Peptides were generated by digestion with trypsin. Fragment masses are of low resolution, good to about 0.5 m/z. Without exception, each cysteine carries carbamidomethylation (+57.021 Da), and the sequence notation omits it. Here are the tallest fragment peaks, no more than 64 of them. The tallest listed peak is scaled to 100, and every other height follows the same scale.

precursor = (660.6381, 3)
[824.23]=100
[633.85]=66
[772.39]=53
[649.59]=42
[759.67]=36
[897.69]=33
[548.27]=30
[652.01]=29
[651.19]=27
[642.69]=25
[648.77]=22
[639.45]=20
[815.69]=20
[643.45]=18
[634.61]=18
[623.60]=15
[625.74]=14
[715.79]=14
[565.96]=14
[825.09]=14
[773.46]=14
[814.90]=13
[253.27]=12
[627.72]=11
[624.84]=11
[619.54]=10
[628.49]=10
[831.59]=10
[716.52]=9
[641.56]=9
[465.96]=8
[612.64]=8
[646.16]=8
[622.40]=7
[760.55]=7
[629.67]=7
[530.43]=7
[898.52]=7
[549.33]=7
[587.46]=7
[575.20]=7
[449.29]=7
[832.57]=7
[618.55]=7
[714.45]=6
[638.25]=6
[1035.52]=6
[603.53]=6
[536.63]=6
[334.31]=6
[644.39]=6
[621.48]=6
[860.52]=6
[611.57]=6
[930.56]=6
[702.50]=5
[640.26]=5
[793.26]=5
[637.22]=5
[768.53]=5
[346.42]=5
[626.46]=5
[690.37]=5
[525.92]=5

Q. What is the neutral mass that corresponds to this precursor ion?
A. Applying (m/z − 1.00728) × 3 yields 1978.892 Da.

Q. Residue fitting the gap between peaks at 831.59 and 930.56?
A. The step is 98.97; valine (V) has residue mass 99.07 and matches it.

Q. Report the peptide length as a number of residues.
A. It contains 17 residues.

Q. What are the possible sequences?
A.
- WM(+15.99)ESNADAEVEDLKAQK, 99%

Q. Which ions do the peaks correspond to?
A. 334.31 (b2) | 465.96 (y8(2+)) | 525.92 (b9(2+)) | 530.43 (y9(2+)) | 565.96 (y10(2+)) | 575.20 (b10(2+)) | 587.46 (y5) | 623.60 (y11(2+)) | 646.16 (b5-18) | 702.50 (y6) | 715.79 (y13(2+)) | 759.67 (y14(2+)) | 814.90 (y15-18(2+)) | 824.23 (y15(2+)) | 831.59 (y7) | 832.57 (y7 iso1) | 897.69 (y16(2+)) | 930.56 (y8)

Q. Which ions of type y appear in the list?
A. y5, y6, y7, y8, y9, y10, y11, y13, y14, y15 and y16.

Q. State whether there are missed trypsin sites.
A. Yes: after K14 (1 in all).

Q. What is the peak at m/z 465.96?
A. At m/z 465.96 the ion is y8(2+), which denotes the last 8 residues (VEDLKAQK), charge 2+.